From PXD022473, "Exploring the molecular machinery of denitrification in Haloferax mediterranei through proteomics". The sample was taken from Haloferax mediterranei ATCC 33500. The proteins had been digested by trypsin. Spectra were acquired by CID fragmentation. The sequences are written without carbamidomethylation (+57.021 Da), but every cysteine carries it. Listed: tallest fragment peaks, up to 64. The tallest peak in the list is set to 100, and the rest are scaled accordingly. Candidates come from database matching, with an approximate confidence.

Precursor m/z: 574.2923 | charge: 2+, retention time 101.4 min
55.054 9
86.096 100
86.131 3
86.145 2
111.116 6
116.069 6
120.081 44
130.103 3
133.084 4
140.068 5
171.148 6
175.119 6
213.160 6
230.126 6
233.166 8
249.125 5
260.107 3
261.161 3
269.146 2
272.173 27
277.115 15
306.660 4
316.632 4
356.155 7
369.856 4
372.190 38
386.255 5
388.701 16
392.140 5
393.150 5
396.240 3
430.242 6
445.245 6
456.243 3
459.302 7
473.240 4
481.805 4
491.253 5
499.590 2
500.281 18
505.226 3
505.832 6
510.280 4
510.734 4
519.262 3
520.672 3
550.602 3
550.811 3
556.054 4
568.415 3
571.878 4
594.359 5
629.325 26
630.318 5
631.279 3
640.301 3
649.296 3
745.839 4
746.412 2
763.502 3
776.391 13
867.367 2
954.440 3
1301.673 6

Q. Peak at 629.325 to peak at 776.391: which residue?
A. A residue mass of 147.068, that of phenylalanine (F), matches the observed gap of 147.066.

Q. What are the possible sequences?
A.
1. (pyro)-QFLFEDLPR (0.99)

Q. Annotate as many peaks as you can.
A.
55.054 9 ?
86.096 100 imm L/I
86.131 3 ?
86.145 2 ?
111.116 6 ?
116.069 6 ?
120.081 44 imm F
130.103 3 ?
133.084 4 ?
140.068 5 ?
171.148 6 ?
175.119 6 y1+
213.160 6 ?
230.126 6 ?
233.166 8 internal FL-CO
249.125 5 ?
260.107 3 ?
261.161 3 internal FL
269.146 2 ?
272.173 27 y2+
277.115 15 ?
306.660 4 ?
316.632 4 ?
356.155 7 ?
369.856 4 ?
372.190 38 b3+
386.255 5 ?
388.701 16 y6++
392.140 5 ?
393.150 5 ?
396.240 3 ?
430.242 6 ?
445.245 6 y7++
456.243 3 ?
459.302 7 ?
473.240 4 ?
481.805 4 ?
491.253 5 ?
499.590 2 ?
500.281 18 y4+
505.226 3 internal LFED
505.832 6 ?
510.280 4 ?
510.734 4 ?
519.262 3 b4+
520.672 3 ?
550.602 3 ?
550.811 3 ?
556.054 4 ?
568.415 3 ?
571.878 4 ?
594.359 5 ?
629.325 26 y5+
630.318 5 ?
631.279 3 b5-NH3+
640.301 3 ?
649.296 3 ?
745.839 4 ?
746.412 2 ?
763.502 3 ?
776.391 13 y6+
867.367 2 ?
954.440 3 ?
1301.673 6 ?

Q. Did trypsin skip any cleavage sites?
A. None present.